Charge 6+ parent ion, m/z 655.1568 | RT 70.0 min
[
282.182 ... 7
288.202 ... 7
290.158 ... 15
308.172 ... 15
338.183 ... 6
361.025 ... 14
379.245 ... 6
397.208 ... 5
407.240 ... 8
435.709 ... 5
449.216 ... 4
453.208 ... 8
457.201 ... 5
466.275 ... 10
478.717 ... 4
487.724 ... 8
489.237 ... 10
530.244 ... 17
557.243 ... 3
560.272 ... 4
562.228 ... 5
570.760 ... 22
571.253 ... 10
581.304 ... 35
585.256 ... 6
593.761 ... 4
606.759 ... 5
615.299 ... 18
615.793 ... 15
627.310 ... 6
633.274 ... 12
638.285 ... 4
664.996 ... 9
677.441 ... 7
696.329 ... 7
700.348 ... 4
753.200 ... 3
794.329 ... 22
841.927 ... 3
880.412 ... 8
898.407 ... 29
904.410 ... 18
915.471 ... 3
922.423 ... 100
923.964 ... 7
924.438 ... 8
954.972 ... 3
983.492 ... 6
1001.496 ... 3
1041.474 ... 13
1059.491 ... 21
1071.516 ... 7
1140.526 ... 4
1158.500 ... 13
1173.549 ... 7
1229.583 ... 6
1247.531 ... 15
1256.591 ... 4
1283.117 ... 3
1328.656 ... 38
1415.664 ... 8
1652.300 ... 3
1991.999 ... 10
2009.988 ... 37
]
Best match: YPLADGSGHIEIATTRPETMLGDTAVAVHPEDDRYK
Chance of being right: 90%
Lower-ranked matches: none
Modifications: none
Elemental formula: C170H265N47O58S
Calculated mass: 3924.8952 Da
Precursor error: +0.5 ppm
Share of listed intensity explained: 61%
Backbone bonds with an ion: 15 of 35
Protein's organism: Priestia megaterium
Observed mass: 3924.897 Da
Peak identities: 466.275 is y3, 581.304 is y4, 696.329 is y5, 922.423 is y7, 1059.491 is y8, 530.244 is y8^2, 1229.583 is y10, 615.299 is y10^2, 1328.656 is y11, 700.348 is y12^2, 560.272 is b5, 898.407 is b9, 1140.526 is b11, 570.760 is b11^2, 627.310 is b12^2, 841.927 is b16^2, 954.972 is b18^2, 2009.988 is b19, 904.410 is y7-H2O, 453.208 is y7-NH3^2, 1041.474 is y8-H2O, 1991.999 is b19-H2O, 282.182 is internal PLA, 308.172 is internal GHI, 397.208 is internal PLAD, 407.240 is internal VAVH

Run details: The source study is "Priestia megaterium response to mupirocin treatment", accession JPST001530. Organism: Priestia megaterium NBRC 15308 = ATCC 14581. Proteomic analysis of Priestia megaterium cells on a Q Exactive mass spectrometer. Experimental condition: strain: NBRC 15308 (ATCC 14581). Digestion enzyme: trypsin. Tandem mass spectra were obtained on Q Exactive.